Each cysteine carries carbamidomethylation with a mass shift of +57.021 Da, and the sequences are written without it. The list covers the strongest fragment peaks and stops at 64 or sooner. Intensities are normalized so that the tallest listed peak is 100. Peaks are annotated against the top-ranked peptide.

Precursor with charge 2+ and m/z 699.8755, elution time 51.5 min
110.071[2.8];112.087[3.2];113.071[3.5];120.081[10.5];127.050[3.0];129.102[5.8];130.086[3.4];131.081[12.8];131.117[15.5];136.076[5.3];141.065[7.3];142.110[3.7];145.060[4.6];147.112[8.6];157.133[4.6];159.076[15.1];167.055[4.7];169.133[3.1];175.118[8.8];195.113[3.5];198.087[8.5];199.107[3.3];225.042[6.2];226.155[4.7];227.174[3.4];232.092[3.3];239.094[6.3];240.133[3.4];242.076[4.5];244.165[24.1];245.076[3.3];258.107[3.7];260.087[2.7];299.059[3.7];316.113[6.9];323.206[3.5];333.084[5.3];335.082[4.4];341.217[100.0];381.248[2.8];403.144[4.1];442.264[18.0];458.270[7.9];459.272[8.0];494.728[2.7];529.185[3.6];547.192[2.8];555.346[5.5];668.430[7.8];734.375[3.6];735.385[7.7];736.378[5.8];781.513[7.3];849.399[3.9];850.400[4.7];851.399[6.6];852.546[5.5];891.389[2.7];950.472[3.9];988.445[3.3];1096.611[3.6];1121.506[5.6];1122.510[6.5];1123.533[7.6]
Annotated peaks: y1 147.11, y2 244.17, y3 341.22, y4 442.26, y5 555.35, y6 668.43, y7 781.51, y8 852.55, y10 1096.61, b2 159.08, b6 547.19, y1-H2O 129.10, y1-NH3 130.09, y2-H2O 226.16, y3-H2O 323.21, b2-H2O 141.07, b3-H2O 198.09, b6-H2O 529.19, a2 131.08, int. SG-H2O 127.05, int. SG 145.06, int. PP 195.11, int. TP 199.11, int. LI 227.17, int. SGS 232.09, int. GSD-H2O 242.08, int. DE 245.08, int. GSD 260.09, int. DEA 316.11, int. SDEA 403.14
Possible identities:
#1 ASGSDEALILTPPK (firm)
Chemical formula: C61H103N15O22
Matched intensity: 61%
Bonds covered: 10 of 13
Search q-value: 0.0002
From protein: Large ribosomal subunit assembly factor BipA (bipA, A0A0K2GJ89)
Organism: Nitrospira moscoviensis

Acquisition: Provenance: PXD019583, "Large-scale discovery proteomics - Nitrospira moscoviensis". Sample from Nitrospira moscoviensis. Sample conditions: run type: fraction series; strain: M-1; genome: NZ_CP011801.1; material: cells; medium: NOB mineral salts medium with nitrite; setting: membrane bioreactor, steady state; extract: soluble protein fraction, high pH reversed-phase fractionated; fraction: high pH fraction 3. The peptides come from proteins digested with trypsin. Acquisition instrument: Q Exactive.